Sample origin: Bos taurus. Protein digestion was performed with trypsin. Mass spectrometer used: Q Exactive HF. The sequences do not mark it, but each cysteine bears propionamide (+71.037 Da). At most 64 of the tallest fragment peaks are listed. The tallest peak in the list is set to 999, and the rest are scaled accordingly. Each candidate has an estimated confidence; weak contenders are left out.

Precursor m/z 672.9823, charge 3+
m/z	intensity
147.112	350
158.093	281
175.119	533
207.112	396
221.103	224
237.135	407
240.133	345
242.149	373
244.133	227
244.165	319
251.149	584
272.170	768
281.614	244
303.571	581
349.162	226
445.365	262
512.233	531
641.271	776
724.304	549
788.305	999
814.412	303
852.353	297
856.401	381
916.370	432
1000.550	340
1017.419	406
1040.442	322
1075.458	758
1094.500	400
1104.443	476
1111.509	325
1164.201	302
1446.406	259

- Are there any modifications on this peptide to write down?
  Yes; oxidation on M12.

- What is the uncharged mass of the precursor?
  (m/z − 1.00728) × 3 = 2015.925 Da.

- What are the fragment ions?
  y1-NH3 (158.093), y1 (175.119), b2 (242.149), y2 (349.162), y3 (512.233), y4 (641.271), y5-CH4SO (724.304), y5 (788.305), y6 (916.370), b9 (1000.550), y7 (1017.419), y8-CH4SO (1040.442), y8 (1104.443)

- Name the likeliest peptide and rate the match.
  {"IQKLESDVSTQM[+15.9949]EYCR": "99%"}

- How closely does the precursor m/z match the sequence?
  Theoretical m/z = 672.9837, thus error = -2.1 ppm.

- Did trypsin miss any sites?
  Yes: after K3 (1 in all).